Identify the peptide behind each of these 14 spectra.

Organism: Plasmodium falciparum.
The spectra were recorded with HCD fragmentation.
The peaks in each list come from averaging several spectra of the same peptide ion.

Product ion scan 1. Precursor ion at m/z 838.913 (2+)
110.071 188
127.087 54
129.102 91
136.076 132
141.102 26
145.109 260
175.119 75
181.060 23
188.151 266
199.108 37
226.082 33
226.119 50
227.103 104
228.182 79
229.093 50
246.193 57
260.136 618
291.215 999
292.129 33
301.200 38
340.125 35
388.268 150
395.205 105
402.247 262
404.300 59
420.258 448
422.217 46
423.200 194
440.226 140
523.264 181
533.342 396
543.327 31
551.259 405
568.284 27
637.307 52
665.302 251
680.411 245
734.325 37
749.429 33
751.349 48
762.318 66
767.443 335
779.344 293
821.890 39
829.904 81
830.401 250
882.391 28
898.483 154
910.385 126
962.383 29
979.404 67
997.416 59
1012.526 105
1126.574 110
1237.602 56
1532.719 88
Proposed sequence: [+144.1021]-DYQNNMSFLEK[+144.1021] (confident, 99%)
Modified residues: an iTRAQ 4-plex tag on the N-terminus and an iTRAQ 4-plex tag on K11; Calculated monoisotopic mass: 1675.8119 Da; Explained intensity: 78%
Assigned peaks:
136.076,imm Y
145.109,cleaved tag
229.093,NN internal
260.136,b1
291.215,y1
292.129,YQ internal
395.205,a2
402.247,y2-H2O
420.258,y2
423.200,b2
523.264,a3
533.342,y3
551.259,b3
637.307,a4
665.302,b4
680.411,y4
749.429,y5-H2O
751.349,a5
762.318,b5-NH3
767.443,y5
779.344,b5
829.904,p-H2O++
830.401,p-NH3++
882.391,a6
898.483,y6
910.385,b6
979.404,b7-H2O
997.416,b7
1012.526,y7
1126.574,y8
1237.602,y9-NH3

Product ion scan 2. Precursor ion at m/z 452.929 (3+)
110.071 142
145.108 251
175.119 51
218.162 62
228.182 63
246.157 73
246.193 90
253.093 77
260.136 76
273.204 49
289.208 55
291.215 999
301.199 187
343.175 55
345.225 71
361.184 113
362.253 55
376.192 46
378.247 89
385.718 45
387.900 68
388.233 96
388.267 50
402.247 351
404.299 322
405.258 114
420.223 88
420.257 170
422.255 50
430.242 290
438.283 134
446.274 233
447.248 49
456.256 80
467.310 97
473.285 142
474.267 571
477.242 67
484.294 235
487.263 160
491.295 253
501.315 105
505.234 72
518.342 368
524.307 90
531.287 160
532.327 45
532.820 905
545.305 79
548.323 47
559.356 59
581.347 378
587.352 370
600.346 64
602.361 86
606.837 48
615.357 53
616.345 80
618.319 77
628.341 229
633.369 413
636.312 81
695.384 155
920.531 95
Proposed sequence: [+144.1021]-DTILHDNLK[+144.1021] (confident, 99%)
Modified residues: an iTRAQ 4-plex tag on the N-terminus and an iTRAQ 4-plex tag on K9; Calculated monoisotopic mass: 1355.7652 Da; Explained intensity: 45%
Assigned peaks:
110.071,imm H
145.108,cleaved tag
253.093,HD internal
260.136,b1
273.204,y1-H2O
291.215,y1
343.175,b2-H2O
361.184,b2
385.718,y5++
404.299,y2
420.223,b6++
446.274,a3
456.256,b3-H2O
474.267,b3
477.242,b7++
501.315,y3-NH3
518.342,y3
559.356,a4
587.352,b4
615.357,y4-H2O
616.345,y4-NH3
633.369,y4

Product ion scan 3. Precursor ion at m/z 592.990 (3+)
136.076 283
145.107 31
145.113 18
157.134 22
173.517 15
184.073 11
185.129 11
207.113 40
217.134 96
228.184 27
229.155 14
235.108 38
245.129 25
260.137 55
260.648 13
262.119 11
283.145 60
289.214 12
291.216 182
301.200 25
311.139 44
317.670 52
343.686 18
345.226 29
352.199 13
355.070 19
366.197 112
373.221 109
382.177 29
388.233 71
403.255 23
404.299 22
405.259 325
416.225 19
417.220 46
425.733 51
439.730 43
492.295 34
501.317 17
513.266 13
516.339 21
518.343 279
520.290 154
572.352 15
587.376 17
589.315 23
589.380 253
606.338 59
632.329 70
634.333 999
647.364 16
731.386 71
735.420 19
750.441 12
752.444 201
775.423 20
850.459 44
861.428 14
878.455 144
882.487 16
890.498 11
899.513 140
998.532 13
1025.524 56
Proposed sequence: [+144.1021]-DIFNPFFYALNK[+144.1021] (confident, 99%)
Modified residues: an iTRAQ 4-plex tag on the N-terminus and an iTRAQ 4-plex tag on K12; Calculated monoisotopic mass: 1775.9490 Da; Explained intensity: 84%
Assigned peaks:
136.076,imm Y
145.107,cleaved tag
157.134,AL-CO internal
185.129,AL internal
207.113,YA-CO internal
217.134,PF-CO internal
235.108,YA internal
245.129,PF internal
260.137,b1
262.119,FN internal
283.145,FY-CO internal
291.216,y1
311.139,FY internal
345.226,a2
373.221,b2
382.177,FYA internal
388.233,y2-NH3
405.259,y2
492.295,a3
501.317,y3-NH3
518.343,y3
520.290,b3
572.352,y4-NH3
589.380,y4
606.338,a4
634.333,b4
731.386,b5
735.420,y5-NH3
752.444,y5
850.459,a6
861.428,b6-NH3
878.455,b6
882.487,y6-NH3
899.513,y6
1025.524,b7

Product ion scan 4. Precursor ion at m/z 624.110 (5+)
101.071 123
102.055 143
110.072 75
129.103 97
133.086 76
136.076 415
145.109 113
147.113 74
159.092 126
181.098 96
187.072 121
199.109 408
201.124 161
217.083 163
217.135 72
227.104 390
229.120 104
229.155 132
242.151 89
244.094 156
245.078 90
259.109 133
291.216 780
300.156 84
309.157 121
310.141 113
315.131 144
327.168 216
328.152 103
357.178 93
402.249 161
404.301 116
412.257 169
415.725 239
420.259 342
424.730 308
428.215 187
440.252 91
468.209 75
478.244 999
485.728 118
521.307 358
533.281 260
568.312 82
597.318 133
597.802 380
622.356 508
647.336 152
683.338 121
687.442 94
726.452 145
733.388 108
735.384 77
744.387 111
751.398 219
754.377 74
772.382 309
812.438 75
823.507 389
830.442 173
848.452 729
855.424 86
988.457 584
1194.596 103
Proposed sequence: [+144.1021]-AFDFFTDLADEPTQLQDAVPETTEK[+144.1021] (probable, 90%)
Modified residues: an iTRAQ 4-plex tag on the N-terminus and an iTRAQ 4-plex tag on K25; Calculated monoisotopic mass: 3115.5117 Da; Explained intensity: 73%
Assigned peaks:
101.071,imm Q
102.055,imm E
145.109,cleaved tag
181.098,PT-H2O internal
187.072,AD internal
199.109,PT internal
201.124,DL-CO internal
217.083,TD internal
227.104,EP internal
229.120,DL internal
242.151,QL internal
244.094,QD internal
245.078,DE internal
291.216,y1
300.156,DLA internal
309.157,PTQ-H2O internal
310.141,EPT-H2O internal
315.131,QDA internal
327.168,PTQ internal
328.152,EPT internal
357.178,LQD internal
402.249,y2-H2O
415.725,y6-H2O++
420.259,y2
424.730,y6++
428.215,LQDA internal
440.252,PTQL internal
478.244,b3
521.307,y3
568.312,PTQLQ internal
622.356,y4
683.338,PTQLQD internal
733.388,y5-H2O
744.387,a5
751.398,y5
754.377,b5-H2O
772.382,b5
830.442,y6-H2O
848.452,y6
855.424,b6-H2O
988.457,b7

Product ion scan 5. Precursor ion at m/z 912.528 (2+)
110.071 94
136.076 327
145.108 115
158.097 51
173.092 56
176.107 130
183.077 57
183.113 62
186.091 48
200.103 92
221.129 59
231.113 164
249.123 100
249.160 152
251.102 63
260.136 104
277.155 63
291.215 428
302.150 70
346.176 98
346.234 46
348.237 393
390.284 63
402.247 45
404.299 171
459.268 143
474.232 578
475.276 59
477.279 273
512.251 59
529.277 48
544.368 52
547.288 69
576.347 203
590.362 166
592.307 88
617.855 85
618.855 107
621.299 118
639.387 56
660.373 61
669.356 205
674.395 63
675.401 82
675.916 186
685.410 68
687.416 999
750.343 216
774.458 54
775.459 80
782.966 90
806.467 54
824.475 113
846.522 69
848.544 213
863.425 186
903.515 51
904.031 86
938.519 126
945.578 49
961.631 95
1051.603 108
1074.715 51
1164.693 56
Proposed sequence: [+144.1021]-DVDFELIK[+144.1021]VEGK[+144.1021] (confident, 99%)
Modified residues: an iTRAQ 4-plex tag on the N-terminus, an iTRAQ 4-plex tag on K8 and an iTRAQ 4-plex tag on K12; Calculated monoisotopic mass: 1823.0406 Da; Explained intensity: 43%
Assigned peaks:
145.108,cleaved tag
260.136,b1
291.215,y1
348.237,y2
459.268,y3-H2O
474.232,b3
477.279,y3
576.347,y4
621.299,b4
674.395,b9++
675.916,y9++
750.343,b5
774.458,y11-NH3++
782.966,y11++
848.544,y5
863.425,b6
903.515,p-H2O++
904.031,p-H2O++ 13C
961.631,y6
1074.715,y7

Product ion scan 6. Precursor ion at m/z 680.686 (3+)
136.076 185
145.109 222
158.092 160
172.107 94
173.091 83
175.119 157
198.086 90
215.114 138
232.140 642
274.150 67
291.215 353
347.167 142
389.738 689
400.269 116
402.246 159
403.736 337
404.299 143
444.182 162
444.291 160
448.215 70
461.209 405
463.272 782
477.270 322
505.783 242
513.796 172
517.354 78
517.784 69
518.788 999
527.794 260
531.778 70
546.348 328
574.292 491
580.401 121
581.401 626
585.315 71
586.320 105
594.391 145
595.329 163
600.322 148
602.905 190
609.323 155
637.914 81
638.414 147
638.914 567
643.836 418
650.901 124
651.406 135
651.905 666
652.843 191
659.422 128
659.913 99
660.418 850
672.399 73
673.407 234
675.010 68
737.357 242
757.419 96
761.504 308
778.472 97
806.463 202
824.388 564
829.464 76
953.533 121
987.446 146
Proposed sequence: [+144.1021]-EK[+144.1021]PYFTYSYINNGR (confident, 99%)
Modified residues: an iTRAQ 4-plex tag on the N-terminus and an iTRAQ 4-plex tag on K2; Calculated monoisotopic mass: 2039.0356 Da; Explained intensity: 33%
Assigned peaks:
136.076,imm Y
145.109,cleaved tag
158.092,y1-NH3
175.119,y1
215.114,y2-NH3
232.140,y2
274.150,b1
403.736,b4++
477.270,b5++
518.788,b6-H2O++
527.794,b6++
546.348,b2
600.322,b7-H2O++
609.323,b7++
643.836,b8-H2O++
652.843,b8++
675.010,p-NH3+++
778.472,a4
806.463,b4
953.533,b5

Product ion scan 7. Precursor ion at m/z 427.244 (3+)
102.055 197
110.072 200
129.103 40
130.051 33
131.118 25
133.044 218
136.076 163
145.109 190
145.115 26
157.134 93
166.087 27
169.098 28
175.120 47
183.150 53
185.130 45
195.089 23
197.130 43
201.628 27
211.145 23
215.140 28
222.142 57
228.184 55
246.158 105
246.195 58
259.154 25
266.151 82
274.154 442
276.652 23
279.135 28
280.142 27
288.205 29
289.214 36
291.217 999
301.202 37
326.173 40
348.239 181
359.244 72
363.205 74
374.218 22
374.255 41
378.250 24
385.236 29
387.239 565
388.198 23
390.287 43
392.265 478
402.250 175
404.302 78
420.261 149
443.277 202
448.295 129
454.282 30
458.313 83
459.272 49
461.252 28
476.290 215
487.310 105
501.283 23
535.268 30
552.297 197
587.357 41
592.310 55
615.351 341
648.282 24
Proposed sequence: [+144.1021]-EIVELC[+57.0215]TK[+144.1021] (confident, 99%)
Modified residues: an iTRAQ 4-plex tag on the N-terminus, carbamidomethylation on C6 and an iTRAQ 4-plex tag on K8; Calculated monoisotopic mass: 1278.7097 Da; Explained intensity: 57%
Assigned peaks:
102.055,imm E
133.044,imm C(cam)
145.109,cleaved tag
246.158,a1
274.154,b1
276.652,y3++
291.217,y1
359.244,a2
374.255,y2-H2O
387.239,b2
392.265,y2
458.313,a3
535.268,y3-NH3
552.297,y3
587.357,a4
615.351,b4

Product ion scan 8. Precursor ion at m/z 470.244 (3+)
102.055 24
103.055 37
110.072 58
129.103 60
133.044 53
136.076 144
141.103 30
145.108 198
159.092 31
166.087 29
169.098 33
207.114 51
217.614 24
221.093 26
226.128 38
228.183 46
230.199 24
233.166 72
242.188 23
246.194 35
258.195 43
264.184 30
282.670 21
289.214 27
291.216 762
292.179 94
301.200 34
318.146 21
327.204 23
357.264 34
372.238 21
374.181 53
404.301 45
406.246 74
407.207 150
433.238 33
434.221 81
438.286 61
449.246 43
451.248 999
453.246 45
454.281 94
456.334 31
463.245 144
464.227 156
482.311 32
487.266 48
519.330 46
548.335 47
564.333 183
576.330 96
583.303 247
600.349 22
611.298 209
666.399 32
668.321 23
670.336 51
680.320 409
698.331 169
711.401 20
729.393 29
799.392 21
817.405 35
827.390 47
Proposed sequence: [+144.1021]-FDGFSFIC[+57.0215]K[+144.1021] (confident, 99%)
Modified residues: an iTRAQ 4-plex tag on the N-terminus, carbamidomethylation on C8 and an iTRAQ 4-plex tag on K9; Calculated monoisotopic mass: 1407.7100 Da; Explained intensity: 67%
Assigned peaks:
133.044,imm C(cam)
145.108,cleaved tag
217.614,y2-NH3++
226.128,y2++
264.184,a1
282.670,y3++
291.216,y1
292.179,b1
407.207,b2
433.238,y2-H2O
434.221,y2-NH3
451.248,y2
464.227,b3
564.333,y3
583.303,a4
611.298,b4
670.336,a5
680.320,b5-H2O
698.331,b5
711.401,y4
827.390,b6-H2O

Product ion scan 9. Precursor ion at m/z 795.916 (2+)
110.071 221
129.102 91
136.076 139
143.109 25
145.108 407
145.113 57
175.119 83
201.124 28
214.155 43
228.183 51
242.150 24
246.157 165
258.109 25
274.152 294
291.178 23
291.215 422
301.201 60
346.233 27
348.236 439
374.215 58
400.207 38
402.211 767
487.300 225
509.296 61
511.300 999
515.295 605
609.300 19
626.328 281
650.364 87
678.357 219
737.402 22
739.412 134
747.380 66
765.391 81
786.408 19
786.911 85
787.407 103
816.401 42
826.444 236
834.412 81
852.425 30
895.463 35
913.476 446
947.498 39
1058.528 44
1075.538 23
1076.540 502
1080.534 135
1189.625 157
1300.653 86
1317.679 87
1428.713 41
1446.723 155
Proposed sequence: [+144.1021]-EQIYSSLDYGK[+144.1021] (confident, 99%)
Modified residues: an iTRAQ 4-plex tag on the N-terminus and an iTRAQ 4-plex tag on K11; Calculated monoisotopic mass: 1589.8181 Da; Explained intensity: 87%
Assigned peaks:
136.076,imm Y
145.108,cleaved tag
201.124,SL internal
214.155,QI-CO internal
242.150,QI internal
246.157,a1
274.152,b1
291.215,y1
348.236,y2
374.215,a2
402.211,b2
487.300,a3
511.300,y3
515.295,b3
609.300,y4-NH3
626.328,y4
650.364,a4
678.357,b4
737.402,a5
739.412,y5
747.380,b5-H2O
765.391,b5
786.911,p-H2O++
787.407,p-NH3++
826.444,y6
834.412,b6-H2O
852.425,b6
895.463,y7-H2O
913.476,y7
947.498,b7-H2O
1058.528,y8-H2O
1076.540,y8
1080.534,b8
1189.625,y9
1317.679,y10

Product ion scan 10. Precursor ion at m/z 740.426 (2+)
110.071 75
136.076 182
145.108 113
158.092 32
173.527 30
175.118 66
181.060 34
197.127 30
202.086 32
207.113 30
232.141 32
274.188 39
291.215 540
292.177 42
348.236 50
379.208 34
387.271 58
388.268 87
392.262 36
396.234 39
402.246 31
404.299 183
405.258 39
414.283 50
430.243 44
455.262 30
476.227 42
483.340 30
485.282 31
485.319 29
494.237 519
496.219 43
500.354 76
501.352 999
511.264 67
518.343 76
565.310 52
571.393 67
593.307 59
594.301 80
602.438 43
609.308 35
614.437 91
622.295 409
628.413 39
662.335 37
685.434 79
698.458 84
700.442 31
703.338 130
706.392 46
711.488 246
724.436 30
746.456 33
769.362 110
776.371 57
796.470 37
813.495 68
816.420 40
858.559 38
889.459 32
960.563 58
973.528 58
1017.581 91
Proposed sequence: [+144.1021]-FSDQFPLPLK[+144.1021] (confident, 99%)
Modified residues: an iTRAQ 4-plex tag on the N-terminus and an iTRAQ 4-plex tag on K10; Calculated monoisotopic mass: 1478.8377 Da; Explained intensity: 60%
Assigned peaks:
145.108,cleaved tag
274.188,y1-NH3
291.215,y1
292.177,b1
379.208,b2
387.271,y2-NH3
404.299,y2
455.262,FPLP internal
476.227,b3-H2O
483.340,y3-H2O
494.237,b3
501.352,y3
594.301,a4
614.437,y4
622.295,b4
711.488,y5
769.362,b5
858.559,y6

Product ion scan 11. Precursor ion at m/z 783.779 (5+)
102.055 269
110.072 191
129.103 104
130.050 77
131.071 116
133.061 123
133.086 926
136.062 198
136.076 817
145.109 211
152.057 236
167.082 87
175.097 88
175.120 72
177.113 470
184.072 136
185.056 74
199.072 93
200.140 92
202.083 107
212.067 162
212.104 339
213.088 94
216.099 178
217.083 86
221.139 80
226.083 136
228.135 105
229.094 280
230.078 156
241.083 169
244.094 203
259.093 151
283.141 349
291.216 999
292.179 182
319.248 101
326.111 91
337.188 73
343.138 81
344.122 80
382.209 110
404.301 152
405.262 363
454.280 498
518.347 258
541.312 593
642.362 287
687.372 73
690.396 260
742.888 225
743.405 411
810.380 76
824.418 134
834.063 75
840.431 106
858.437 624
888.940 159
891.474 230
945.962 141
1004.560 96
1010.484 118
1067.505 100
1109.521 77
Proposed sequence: [+144.1021]-FLLGDSNINTHQYENENTPNAVNNNVDTTSYK[+144.1021] (confident, 99%)
Modified residues: an iTRAQ 4-plex tag on the N-terminus and an iTRAQ 4-plex tag on K32; Calculated monoisotopic mass: 3913.8598 Da; Explained intensity: 70%
Assigned peaks:
102.055,imm E
110.072,imm H
136.076,imm Y
145.109,cleaved tag
184.072,SN-H2O internal
199.072,DT-H2O internal
200.140,NI-CO internal
202.083,SN internal
212.104,PN internal
216.099,NT internal
217.083,DT internal
226.083,EN-H2O internal
228.135,NI internal
229.094,NN internal
244.094,EN internal
283.141,PNA internal
291.216,y1
292.179,b1
343.138,NNN internal
382.209,PNAV internal
405.262,b2
454.280,y2
518.347,b3
541.312,y3
642.362,y4
690.396,b5
742.888,b12++
743.405,y5
824.418,b13++
840.431,y6-H2O
858.437,y6
888.940,b14++
891.474,b7
945.962,b15++
1004.560,b8
1010.484,b16++
1067.505,b17++
1109.521,b18-NH3++

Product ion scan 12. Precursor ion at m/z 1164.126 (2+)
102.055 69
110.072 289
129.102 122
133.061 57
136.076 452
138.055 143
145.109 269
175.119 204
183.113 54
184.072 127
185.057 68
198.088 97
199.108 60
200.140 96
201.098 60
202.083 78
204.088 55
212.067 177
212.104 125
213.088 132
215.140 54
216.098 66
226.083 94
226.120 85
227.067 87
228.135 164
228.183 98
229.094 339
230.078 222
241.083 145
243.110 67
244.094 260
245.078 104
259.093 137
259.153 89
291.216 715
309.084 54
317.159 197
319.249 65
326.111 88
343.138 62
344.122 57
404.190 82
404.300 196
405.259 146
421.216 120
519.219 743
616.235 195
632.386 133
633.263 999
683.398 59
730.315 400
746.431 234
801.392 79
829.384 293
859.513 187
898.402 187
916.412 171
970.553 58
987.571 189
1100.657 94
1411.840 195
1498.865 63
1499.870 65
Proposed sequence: [+144.1021]-GDSDNPVSPTLIQLNNNLK[+144.1021] (confident, 99%)
Modified residues: an iTRAQ 4-plex tag on the N-terminus and an iTRAQ 4-plex tag on K19; Calculated monoisotopic mass: 2326.2372 Da; Explained intensity: 64%
Assigned peaks:
145.109,cleaved tag
199.108,PT internal
200.140,LN-CO internal
201.098,NN-CO internal
202.083,DN-CO internal
212.104,NP internal
215.140,TL internal
228.135,LN internal
229.094,NN internal
230.078,DN internal
291.216,y1
317.159,b2
343.138,NNN internal
404.190,b3
404.300,y2
519.219,b4
616.235,b5-NH3
632.386,y4
633.263,b5
730.315,b6
746.431,y5
801.392,a7
829.384,b7
859.513,y6
898.402,b8-H2O
916.412,b8
970.553,y7-NH3
987.571,y7
1100.657,y8
1411.840,y11
1498.865,y12
1499.870,y12 13C

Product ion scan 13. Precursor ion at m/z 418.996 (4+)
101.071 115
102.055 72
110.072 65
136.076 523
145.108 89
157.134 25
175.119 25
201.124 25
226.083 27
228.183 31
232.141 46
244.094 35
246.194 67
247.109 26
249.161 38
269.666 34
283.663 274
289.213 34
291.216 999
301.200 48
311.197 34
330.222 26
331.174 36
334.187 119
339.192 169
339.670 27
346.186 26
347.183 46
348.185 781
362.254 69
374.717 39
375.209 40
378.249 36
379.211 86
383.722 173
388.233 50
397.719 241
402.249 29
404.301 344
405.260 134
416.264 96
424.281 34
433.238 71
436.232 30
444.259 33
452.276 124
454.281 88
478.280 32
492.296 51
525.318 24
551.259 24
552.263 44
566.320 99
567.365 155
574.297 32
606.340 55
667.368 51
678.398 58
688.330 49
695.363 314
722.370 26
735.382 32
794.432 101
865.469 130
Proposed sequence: [+144.1021]-GHINEVAIQYIK[+144.1021] (confident, 99%)
Modified residues: an iTRAQ 4-plex tag on the N-terminus and an iTRAQ 4-plex tag on K12; Calculated monoisotopic mass: 1671.9552 Da; Explained intensity: 72%
Assigned peaks:
101.071,imm Q
102.055,imm E
110.072,imm H
136.076,imm Y
145.108,cleaved tag
226.083,NE-H2O internal
244.094,NE internal
283.663,b4++
291.216,y1
311.197,a2
339.192,b2
339.670,b5-NH3++
348.185,b5++
397.719,b6++
404.301,y2
424.281,a3
433.238,b7++
452.276,b3
566.320,b4
567.365,y3
667.368,a5
678.398,y4-NH3
695.363,b5
794.432,b6
865.469,b7

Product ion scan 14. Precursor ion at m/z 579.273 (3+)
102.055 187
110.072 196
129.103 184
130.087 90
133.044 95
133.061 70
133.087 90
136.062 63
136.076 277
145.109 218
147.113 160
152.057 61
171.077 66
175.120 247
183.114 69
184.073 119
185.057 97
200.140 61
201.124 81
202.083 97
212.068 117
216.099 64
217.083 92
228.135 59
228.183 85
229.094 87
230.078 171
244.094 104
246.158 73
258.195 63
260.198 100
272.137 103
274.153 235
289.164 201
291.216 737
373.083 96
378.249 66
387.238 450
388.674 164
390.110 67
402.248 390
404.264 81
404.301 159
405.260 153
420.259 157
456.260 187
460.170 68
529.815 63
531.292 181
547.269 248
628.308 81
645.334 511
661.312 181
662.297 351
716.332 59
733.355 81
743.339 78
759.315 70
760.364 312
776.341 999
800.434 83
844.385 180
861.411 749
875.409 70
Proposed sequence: [+144.1021]-EIC[+57.0215]NDVTDNEINR (confident, 99%)
Modified residues: an iTRAQ 4-plex tag on the N-terminus and carbamidomethylation on C3; Calculated monoisotopic mass: 1734.7965 Da; Explained intensity: 61%
Assigned peaks:
102.055,imm E
133.044,imm C(cam)
145.109,cleaved tag
175.120,y1
183.114,VT-H2O internal
200.140,IN-CO internal
201.124,VT internal
202.083,ND-CO internal
216.099,NE-CO internal
217.083,TD internal
228.135,IN internal
230.078,ND internal
244.094,NE internal
246.158,a1
272.137,y2-NH3
274.153,b1
289.164,y2
387.238,b2
390.110,C[+57.0215]ND internal
402.248,y3
460.170,TDNE internal
531.292,y4
547.269,b3
628.308,y5-NH3
645.334,y5
661.312,b4
743.339,y6-NH3
759.315,b5-NH3
760.364,y6
776.341,b5
844.385,y7-NH3
861.411,y7
875.409,b6